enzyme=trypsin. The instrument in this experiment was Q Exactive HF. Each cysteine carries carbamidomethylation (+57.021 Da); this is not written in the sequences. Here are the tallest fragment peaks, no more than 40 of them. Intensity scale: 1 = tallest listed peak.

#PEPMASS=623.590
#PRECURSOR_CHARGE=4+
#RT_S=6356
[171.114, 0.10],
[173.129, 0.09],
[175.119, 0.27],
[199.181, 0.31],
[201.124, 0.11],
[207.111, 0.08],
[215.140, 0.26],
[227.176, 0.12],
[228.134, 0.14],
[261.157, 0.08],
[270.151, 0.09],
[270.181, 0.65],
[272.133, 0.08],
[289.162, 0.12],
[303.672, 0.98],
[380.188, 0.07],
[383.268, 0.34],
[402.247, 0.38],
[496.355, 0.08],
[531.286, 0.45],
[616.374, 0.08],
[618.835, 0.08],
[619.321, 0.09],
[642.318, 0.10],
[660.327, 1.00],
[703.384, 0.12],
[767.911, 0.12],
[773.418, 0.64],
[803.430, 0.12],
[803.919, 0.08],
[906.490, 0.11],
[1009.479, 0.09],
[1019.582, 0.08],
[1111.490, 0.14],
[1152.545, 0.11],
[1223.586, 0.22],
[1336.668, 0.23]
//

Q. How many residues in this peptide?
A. 22 amino acid residues.

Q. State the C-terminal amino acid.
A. Residue: arginine (R).

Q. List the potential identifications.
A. GVLIITDKHEEVAEAILEELNR
Estimated probability: 0.99

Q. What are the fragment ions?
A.
175.12 y1
289.16 y2
402.25 y3
531.29 y4
660.33 y5
773.42 y6
270.18 b3
383.27 b4
496.36 b5
703.38 b13++
767.91 b14++
803.43 b15++
272.13 y2-NH3
642.32 y5-H2O
171.11 int VA
199.18 int LI-CO
215.14 int IT
227.18 int LI
228.13 int LN